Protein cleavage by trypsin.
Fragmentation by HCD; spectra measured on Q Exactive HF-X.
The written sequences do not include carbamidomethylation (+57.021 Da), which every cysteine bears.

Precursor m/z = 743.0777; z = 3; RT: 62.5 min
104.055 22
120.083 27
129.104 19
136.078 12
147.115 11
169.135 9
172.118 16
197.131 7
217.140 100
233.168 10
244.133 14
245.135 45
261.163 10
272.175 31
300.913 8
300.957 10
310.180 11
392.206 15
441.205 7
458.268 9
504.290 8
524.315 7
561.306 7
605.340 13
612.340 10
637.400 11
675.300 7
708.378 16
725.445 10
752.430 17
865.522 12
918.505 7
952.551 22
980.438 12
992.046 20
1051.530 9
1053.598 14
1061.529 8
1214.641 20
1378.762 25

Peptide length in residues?
Number of residues: 19.

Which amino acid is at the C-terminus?
Lysine, written K.

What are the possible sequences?
1. MLFLDKTPDLTSLDLTLYK, 99%

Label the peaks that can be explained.
104.055  imm M
120.083  imm F
129.104  y1-H2O
136.078  imm Y
147.115  y1
217.140  a2
233.168  int. LF-CO
244.133  int. DK
245.135  b2
261.163  int. LF
310.180  y2
392.206  b3
458.268  int. LDKT
504.290  int. FLDK
524.315  y4
637.400  y5
752.430  y6
865.522  y7
918.505  y16^2
952.551  y8
992.046  y17^2
1053.598  y9
1378.762  y12

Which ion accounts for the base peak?
m/z 217.140 is identified as a2, representing the first 2 residues (ML), charge 1+, minus CO.

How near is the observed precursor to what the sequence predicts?
The m/z calculates to 743.0692, so the error is +11.4 ppm.

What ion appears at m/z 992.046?
m/z 992.046, ion y17^2, the last 17 residues (FLDKTPDLTSLDLTLYK), charge 2+.

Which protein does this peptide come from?
MurR/RpiR family transcriptional regulator (RAK27_07065, A0AAW9K598, Carnobacterium maltaromaticum), residues 1 to 19.